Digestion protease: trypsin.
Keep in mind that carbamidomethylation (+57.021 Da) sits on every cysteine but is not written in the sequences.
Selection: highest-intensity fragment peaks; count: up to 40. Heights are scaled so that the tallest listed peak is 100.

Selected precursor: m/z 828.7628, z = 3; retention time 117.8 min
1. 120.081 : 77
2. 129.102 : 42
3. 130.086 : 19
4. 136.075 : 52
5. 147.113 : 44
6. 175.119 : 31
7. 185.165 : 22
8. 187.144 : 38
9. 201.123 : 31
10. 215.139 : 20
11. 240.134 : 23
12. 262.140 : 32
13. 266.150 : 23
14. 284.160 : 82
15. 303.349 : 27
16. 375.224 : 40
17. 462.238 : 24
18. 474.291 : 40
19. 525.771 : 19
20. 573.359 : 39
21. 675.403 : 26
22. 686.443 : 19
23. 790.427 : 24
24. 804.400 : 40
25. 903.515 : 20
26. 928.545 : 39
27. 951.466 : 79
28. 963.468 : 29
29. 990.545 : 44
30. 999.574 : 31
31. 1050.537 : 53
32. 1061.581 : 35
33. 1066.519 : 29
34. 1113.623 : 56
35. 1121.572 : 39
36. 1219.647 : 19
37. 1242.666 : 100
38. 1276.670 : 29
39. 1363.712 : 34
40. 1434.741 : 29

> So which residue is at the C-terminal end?
That is lysine (K).

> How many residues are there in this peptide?
Peptide length = 24 residues.

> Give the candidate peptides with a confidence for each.
* ERFLGNSFVASGGTASLDSAIEKK - almost certain

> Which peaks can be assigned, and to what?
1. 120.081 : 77 [immonium F]
2. 129.102 : 42 [y1-H2O]
3. 130.086 : 19 [y1-NH3]
4. 136.075 : 52 [?]
5. 147.113 : 44 [y1]
6. 175.119 : 31 [?]
7. 185.165 : 22 [?]
8. 187.144 : 38 [?]
9. 201.123 : 31 [int(SL)]
10. 215.139 : 20 [?]
11. 240.134 : 23 [?]
12. 262.140 : 32 [?]
13. 266.150 : 23 [?]
14. 284.160 : 82 [?]
15. 303.349 : 27 [?]
16. 375.224 : 40 [?]
17. 462.238 : 24 [?]
18. 474.291 : 40 [?]
19. 525.771 : 19 [b9++]
20. 573.359 : 39 [?]
21. 675.403 : 26 [y6]
22. 686.443 : 19 [?]
23. 790.427 : 24 [y7]
24. 804.400 : 40 [b7]
25. 903.515 : 20 [y8]
26. 928.545 : 39 [?]
27. 951.466 : 79 [b8]
28. 963.468 : 29 [?]
29. 990.545 : 44 [y9]
30. 999.574 : 31 [?]
31. 1050.537 : 53 [b9]
32. 1061.581 : 35 [y10]
33. 1066.519 : 29 [?]
34. 1113.623 : 56 [?]
35. 1121.572 : 39 [b10]
36. 1219.647 : 19 [y12]
37. 1242.666 : 100 [?]
38. 1276.670 : 29 [y13]
39. 1363.712 : 34 [y14]
40. 1434.741 : 29 [y15]

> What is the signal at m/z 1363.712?
That peak, m/z 1363.712, is y14: the last 14 residues (SGGTASLDSAIEKK), charge 1+.

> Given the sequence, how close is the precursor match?
theoretical_mz=828.7625; error=+0.4 ppm.